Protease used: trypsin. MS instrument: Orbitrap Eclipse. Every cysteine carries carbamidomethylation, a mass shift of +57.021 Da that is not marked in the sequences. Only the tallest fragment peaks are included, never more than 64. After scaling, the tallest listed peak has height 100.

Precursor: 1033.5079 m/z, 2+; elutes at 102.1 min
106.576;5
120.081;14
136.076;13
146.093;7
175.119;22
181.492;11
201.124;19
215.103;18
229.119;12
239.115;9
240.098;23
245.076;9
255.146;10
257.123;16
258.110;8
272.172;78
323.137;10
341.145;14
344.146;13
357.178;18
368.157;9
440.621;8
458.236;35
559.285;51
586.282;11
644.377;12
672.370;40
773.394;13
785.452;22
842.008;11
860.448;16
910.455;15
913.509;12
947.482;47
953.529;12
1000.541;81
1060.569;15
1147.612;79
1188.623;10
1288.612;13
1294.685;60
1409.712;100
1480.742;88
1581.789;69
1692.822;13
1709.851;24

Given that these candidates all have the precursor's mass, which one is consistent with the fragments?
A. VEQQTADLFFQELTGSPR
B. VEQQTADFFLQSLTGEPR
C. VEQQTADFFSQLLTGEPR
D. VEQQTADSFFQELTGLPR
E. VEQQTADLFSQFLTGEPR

Candidate C, VEQQTADFFSQLLTGEPR.

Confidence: 90%
Matched peaks:
m/z 1409.712: y12+
m/z 1480.742: y13+
m/z 1000.541: y9+
m/z 1147.612: y10+
m/z 272.172: y2+
m/z 1581.789: y14+
m/z 1294.685: y11+
m/z 559.285: y5+
m/z 672.370: y6+
m/z 458.236: y4+
m/z 1709.851: y15+
m/z 240.098: int. EQ-H2O
m/z 785.452: y7+
m/z 175.119: y1+
m/z 201.124: a2+
m/z 357.178: b3+
m/z 257.123: int. QQ
m/z 910.455: y16-H2O++
m/z 120.081: imm(F)
m/z 1692.822: y15-NH3+
m/z 229.119: b2+
m/z 913.509: y8+
m/z 586.282: b5+
m/z 255.146: y2-NH3+
m/z 258.110: int. EQ